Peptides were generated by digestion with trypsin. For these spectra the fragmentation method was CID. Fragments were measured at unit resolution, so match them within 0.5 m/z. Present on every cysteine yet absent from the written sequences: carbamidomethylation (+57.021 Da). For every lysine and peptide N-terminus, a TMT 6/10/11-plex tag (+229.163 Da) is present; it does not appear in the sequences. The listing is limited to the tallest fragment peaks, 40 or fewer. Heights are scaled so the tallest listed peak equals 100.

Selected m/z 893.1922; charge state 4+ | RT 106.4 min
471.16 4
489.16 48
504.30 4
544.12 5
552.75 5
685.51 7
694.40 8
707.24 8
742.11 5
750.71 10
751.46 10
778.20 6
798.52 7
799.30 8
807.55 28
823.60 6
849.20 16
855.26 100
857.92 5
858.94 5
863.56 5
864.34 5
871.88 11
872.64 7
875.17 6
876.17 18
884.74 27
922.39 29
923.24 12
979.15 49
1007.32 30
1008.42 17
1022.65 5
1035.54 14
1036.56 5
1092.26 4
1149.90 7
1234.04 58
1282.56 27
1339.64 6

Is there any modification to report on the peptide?
No, nothing to report.

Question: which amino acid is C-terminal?
Arginine, written R.

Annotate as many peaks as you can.
y8 1022.65; y14++ 871.88; y15++ +T 922.39; y17++ +LL 1035.54; y19++ +DL 1149.90; y21++ +PA 1234.04; y22++ +P 1282.56; y22+++ 855.26; b3 +WYQ 707.24; b6 +ADN 1007.32; y22-H2O+++ 849.20; y13++ or b12++ 807.55; y16++ or b15++ 979.15; b6 M+1 1008.42

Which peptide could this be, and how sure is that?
{"WYQADNPPADLLLTEDEFLSFLHPEHSR": 0.99}

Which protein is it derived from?
45 kDa calcium-binding protein (Sdf4, Q61112), residues 203 to 230.

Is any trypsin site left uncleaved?
Zero missed sites.

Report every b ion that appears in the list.
b3 and b6.